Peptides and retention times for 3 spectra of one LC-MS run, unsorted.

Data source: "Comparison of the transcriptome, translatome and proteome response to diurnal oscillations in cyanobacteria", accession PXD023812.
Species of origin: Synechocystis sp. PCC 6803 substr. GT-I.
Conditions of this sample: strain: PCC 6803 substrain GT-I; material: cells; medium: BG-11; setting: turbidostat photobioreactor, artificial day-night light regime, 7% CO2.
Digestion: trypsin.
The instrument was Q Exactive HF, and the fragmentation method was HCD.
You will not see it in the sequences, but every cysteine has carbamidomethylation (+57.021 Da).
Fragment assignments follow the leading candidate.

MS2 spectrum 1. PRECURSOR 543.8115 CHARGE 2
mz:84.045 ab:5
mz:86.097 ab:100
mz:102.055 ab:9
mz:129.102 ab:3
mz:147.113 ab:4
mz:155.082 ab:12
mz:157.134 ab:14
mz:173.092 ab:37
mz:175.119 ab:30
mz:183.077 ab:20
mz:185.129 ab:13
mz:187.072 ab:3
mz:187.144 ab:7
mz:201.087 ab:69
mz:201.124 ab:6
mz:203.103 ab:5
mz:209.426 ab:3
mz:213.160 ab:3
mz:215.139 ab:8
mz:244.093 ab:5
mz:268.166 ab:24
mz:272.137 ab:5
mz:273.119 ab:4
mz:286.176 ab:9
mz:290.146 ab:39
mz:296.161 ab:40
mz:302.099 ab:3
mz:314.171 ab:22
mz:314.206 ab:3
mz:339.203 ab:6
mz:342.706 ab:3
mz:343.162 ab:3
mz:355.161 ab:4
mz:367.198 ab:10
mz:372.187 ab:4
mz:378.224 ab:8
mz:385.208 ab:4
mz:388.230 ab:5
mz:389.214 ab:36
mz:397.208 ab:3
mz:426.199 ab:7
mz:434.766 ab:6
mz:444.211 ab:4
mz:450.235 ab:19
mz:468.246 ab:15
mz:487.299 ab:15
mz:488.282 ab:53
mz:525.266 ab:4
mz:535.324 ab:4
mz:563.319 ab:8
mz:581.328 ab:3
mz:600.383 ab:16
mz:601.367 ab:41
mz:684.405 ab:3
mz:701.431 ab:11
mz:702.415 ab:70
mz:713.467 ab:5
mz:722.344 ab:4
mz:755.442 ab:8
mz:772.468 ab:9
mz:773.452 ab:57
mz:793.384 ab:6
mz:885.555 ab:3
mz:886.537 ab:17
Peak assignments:
  175.119 y1 +R
  290.146 y2 +N[+0.9840]
  389.214 y3 +V
  488.282 y4 +V
  601.367 y5 +L
  702.415 y6 +T
  773.452 y7 +A
  886.537 y8 +L
  201.087 b2 +EA
  314.171 b3 +L
  385.208 b4 +A
  272.137 y2-H2O
  273.119 y2-NH3
  372.187 y3-NH3
  684.405 y6-H2O
  342.706 y6-H2O(2+)
  755.442 y7-H2O
  378.224 y7-H2O(2+)
  434.766 y8-H2O(2+)
  183.077 b2-H2O
  296.161 b3-H2O
  367.198 b4-H2O
  468.246 b5-H2O
  581.328 b6-H2O
  102.055 a1
  173.092 a2
  286.176 a3
  157.134 internal AL-CO
  185.129 internal AL
  187.144 internal TL-CO
  213.160 internal LV
  215.139 internal TL
  314.206 internal TLV
  84.045 imm E-H2O
  86.097 imm L/I
Suggested sequence: EALATLVVN[+0.9840]R
How sure: very strong
Close rivals: none close
RT: 41.3 min

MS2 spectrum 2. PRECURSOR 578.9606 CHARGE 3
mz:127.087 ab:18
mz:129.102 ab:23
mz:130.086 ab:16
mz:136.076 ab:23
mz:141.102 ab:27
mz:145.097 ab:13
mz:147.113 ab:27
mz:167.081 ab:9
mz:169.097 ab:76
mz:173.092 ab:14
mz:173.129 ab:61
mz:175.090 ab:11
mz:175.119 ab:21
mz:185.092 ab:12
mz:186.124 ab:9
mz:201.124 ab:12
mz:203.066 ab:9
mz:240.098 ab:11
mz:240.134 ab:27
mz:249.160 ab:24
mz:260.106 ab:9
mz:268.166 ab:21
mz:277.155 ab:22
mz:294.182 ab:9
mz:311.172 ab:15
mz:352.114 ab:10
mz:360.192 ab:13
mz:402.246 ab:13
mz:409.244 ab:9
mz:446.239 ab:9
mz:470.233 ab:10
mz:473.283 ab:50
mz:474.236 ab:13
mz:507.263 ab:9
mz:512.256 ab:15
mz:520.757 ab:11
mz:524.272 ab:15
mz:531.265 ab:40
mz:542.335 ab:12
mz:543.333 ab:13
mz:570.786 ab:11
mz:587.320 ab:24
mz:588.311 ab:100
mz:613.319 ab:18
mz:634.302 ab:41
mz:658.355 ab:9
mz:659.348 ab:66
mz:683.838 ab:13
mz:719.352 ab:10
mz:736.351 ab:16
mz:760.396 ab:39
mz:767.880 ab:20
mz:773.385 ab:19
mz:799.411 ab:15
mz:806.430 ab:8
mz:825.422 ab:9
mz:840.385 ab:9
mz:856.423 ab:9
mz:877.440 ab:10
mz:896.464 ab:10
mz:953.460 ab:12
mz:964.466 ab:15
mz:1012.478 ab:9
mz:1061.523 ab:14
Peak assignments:
  175.119 y1 +R
  402.246 y3 +QV
  473.283 y4 +A
  588.311 y5 +N[+0.9840]
  659.348 y6 +A
  760.396 y7 +T
  169.097 b2 +AP
  240.134 b3 +A
  311.172 b4 +A
  474.236 b5 +Y
  587.320 b6 +I
  658.355 b7 +A
  773.385 b8 +D
  856.423 b9-H2O
  141.102 a2
  446.239 a5
  145.097 internal TA-CO
  173.092 internal TA
  249.160 internal YI-CO
  277.155 internal YI
  136.076 imm Y
Suggested sequence: APAAYIADTTTAN[+0.9840]AQVR
How sure: very strong
Close rivals: none close
RT: 34.6 min

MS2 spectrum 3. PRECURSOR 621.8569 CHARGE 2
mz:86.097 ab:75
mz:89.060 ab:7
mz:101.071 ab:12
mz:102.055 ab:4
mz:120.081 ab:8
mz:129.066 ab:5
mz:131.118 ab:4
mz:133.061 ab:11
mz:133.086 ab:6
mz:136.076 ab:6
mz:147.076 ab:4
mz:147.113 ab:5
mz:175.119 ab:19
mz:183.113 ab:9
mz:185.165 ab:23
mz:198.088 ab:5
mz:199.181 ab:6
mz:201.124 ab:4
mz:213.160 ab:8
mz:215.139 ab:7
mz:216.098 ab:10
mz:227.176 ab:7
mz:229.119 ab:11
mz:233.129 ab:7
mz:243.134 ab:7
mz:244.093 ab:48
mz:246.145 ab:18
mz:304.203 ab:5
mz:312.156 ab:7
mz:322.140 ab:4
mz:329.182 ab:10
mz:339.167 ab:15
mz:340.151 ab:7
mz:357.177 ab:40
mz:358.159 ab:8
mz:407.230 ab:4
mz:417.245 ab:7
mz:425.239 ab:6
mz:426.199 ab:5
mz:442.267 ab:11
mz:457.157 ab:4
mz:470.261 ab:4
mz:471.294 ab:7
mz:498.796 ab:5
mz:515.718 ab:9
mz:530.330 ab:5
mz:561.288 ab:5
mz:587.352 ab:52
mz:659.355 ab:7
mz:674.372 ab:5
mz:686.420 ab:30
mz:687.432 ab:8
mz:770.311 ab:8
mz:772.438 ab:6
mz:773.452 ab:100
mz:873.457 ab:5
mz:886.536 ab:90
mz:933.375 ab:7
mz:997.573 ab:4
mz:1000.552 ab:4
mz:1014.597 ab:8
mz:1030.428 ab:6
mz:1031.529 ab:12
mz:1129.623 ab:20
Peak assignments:
  175.119 y1 +R
  417.245 y3 +LE
  530.330 y4 +L
  587.352 y5 +G
  686.420 y6 +V
  773.452 y7 +S
  886.536 y8 +L
  1014.597 y9 +Q
  1129.623 y10 +N[+0.9840]
  229.119 b2 +LN[+0.9840]
  357.177 b3 +Q
  470.261 b4 +L
  997.573 y9-NH3
  498.796 y9-H2O(2+)
  339.167 b3-H2O
  340.151 b3-NH3
  201.124 a2
  329.182 a3
  442.267 a4
  199.181 internal LL-CO
  215.139 internal LE-CO
  216.098 internal N[+0.9840]Q-CO
  227.176 internal LL
  243.134 internal LE
  244.093 internal N[+0.9840]Q
  86.097 imm L/I
  101.071 imm Q
  102.055 imm E
Suggested sequence: LN[+0.9840]QLSVGLLER
How sure: very strong
Close rivals: none close
RT: 49.7 min